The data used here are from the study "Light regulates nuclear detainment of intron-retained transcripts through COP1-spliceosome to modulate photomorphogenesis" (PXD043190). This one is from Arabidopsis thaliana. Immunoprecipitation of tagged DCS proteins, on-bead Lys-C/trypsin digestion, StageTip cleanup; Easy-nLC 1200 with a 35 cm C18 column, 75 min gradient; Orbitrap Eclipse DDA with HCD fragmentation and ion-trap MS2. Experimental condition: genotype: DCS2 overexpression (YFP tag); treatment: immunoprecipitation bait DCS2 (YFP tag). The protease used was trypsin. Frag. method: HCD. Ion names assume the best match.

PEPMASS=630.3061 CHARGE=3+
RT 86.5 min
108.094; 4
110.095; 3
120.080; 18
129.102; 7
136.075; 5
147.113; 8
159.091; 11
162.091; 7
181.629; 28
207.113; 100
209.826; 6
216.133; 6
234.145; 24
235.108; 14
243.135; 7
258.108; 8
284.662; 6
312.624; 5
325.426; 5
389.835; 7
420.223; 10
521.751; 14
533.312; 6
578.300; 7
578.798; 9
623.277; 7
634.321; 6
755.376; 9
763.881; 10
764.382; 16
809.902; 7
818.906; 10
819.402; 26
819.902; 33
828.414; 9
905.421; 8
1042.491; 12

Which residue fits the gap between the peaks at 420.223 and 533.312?
Gap 113.089: leucine or isoleucine (L/I), residue mass 113.084.

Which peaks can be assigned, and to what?
imm F 120.080, y1-H2O 129.102, y1 147.113, imm W 159.091, a2 207.113, y2-H2O 216.133, y2 234.145, b2 235.108, int EL 243.135, int QE 258.108, y3 420.223, y8(2+) 521.751, y4 533.312, y9(2+) 578.300, y9(2+) 13C 578.798, y12-NH3(2+) 755.376, y12(2+) 763.881, y12(2+) 13C 764.382, y13-H2O(2+) 818.906, y13-NH3(2+) 819.402, y13-NH3(2+) 13C 819.902, y8 1042.491

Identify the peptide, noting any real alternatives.
1. SFQELELHENELWSK: 0.99

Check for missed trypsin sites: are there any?
Zero.

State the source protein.
UDP-glycosyltransferase 74F2 (UGT74F2, O22822), residues 201 to 215; it is shared, with other genes numbering 3.